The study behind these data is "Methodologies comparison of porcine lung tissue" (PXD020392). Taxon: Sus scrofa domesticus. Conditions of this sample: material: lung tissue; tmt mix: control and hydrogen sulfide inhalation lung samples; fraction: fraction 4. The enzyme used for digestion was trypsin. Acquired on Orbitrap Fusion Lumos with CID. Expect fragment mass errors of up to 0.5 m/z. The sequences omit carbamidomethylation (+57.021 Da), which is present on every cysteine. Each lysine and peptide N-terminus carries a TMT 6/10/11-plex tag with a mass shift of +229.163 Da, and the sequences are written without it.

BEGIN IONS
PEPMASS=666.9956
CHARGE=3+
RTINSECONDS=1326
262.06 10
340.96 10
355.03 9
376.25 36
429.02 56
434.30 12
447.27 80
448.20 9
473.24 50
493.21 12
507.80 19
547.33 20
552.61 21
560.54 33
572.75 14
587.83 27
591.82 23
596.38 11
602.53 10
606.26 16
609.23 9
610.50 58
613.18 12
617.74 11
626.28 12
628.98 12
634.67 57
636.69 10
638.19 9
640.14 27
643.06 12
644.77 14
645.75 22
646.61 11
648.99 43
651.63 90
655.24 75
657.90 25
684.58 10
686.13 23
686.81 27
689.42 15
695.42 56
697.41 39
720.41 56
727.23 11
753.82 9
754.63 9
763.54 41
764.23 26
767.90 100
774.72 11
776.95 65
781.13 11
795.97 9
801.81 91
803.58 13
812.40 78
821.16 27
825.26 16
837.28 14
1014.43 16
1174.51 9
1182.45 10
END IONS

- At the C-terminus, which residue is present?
  Lysine (K).

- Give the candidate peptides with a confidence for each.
    HM(ox)AAASAECQSYAK (prob. 99%)

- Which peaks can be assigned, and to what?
  m/z 376.25: y1
m/z 447.27: y2
m/z 610.50: y3
m/z 697.41: y4
m/z 825.26: y5
m/z 493.21: y6^2+
m/z 636.69: y9^2+
m/z 727.23: b5
m/z 1014.43: b8
m/z 507.80: b8^2+
m/z 1174.51: b9
m/z 587.83: b9^2+
m/z 651.63: b10^2+
m/z 695.42: b11^2+
m/z 776.95: b12^2+
m/z 812.40: b13^2+
m/z 434.30: b7-H2O^2+
m/z 767.90: b12-H2O^2+
m/z 803.58: b13-H2O^2+
m/z 448.20: y2 M+1

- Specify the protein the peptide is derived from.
  Ribosome-binding protein 1 (RRBP1, A0A0B8RVJ1), residues 1296 to 1309.